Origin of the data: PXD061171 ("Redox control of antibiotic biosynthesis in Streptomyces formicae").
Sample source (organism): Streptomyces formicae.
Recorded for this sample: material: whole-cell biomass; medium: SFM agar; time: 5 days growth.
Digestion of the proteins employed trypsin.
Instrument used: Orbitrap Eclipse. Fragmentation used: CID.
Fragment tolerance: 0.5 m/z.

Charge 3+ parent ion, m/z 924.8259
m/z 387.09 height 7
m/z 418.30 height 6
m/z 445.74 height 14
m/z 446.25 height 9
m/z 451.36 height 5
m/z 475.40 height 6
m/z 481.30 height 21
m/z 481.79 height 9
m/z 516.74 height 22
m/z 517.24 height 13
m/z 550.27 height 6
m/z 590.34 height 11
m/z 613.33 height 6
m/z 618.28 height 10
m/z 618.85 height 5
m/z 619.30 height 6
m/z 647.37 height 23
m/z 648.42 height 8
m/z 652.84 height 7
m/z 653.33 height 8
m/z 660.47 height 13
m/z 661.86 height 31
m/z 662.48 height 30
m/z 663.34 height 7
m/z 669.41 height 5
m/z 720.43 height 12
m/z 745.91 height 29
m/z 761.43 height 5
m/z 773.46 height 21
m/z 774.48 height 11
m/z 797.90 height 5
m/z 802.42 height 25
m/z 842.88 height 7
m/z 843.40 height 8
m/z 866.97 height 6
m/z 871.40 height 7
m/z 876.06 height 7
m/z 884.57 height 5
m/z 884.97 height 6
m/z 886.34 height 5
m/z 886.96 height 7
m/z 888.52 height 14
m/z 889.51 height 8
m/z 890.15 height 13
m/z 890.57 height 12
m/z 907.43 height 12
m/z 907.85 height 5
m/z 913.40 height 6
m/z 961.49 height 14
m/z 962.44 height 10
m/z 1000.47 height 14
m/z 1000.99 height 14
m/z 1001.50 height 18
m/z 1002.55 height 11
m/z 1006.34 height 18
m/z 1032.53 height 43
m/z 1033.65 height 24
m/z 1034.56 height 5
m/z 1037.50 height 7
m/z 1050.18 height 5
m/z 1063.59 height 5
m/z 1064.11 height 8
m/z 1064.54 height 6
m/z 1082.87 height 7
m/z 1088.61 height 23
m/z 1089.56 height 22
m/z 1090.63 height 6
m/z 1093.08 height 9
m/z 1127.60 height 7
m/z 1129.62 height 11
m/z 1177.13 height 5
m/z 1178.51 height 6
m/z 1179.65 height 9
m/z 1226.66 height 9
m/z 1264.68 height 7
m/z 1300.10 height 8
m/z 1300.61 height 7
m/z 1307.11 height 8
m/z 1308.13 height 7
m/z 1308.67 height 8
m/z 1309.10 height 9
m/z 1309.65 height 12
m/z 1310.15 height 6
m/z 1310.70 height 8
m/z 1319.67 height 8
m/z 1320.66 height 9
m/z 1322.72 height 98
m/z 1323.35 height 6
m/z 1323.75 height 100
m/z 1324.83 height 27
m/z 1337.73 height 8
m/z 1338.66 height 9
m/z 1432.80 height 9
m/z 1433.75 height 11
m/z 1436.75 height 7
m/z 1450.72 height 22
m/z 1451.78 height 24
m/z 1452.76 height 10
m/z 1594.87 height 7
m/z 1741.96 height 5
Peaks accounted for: y12 1322.72, b8 1032.53, y12^2 661.86, b8 13C 1033.65, b12 13C 1451.78, b4 647.37, y10 1088.61, b12 1450.72, b7^2 481.30, y7 773.46, y9 1001.50, b7 961.49, b17^2 1000.47, b6^2 445.74, y8 888.52, y6 660.47, a11 1309.65, b6 890.57, b9^2 590.34, y9 13C 1002.55, b7 13C 962.44, b9 1179.65, b12-H2O 1432.80, b11 13C 1338.66, b11 1337.73, b23^2 1300.10, y8 13C 889.51, b4 13C 648.42, b11-H2O 1319.67, b14^2 842.88, y12-H2O^2 652.84, b1 418.30, b2 475.40, y11^2 613.33, y20^2 1063.59
Suggested sequence: [TMTpro]-LGGDWGAAFGTLPHSLDLASVVER (prob. 99%)
Formula: C119[13C]7H195N31[15N]2O37
Intensity explained: 45%
Bond coverage: 16 of 23
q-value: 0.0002
From protein: Acyl-CoA dehydrogenase (KY5_6350c, A0A291QII2)
Residues: 516-539
Organism: Streptomyces formicae
Order taken from the database: G3-D4, W5-G6, G10-T11, A19-E23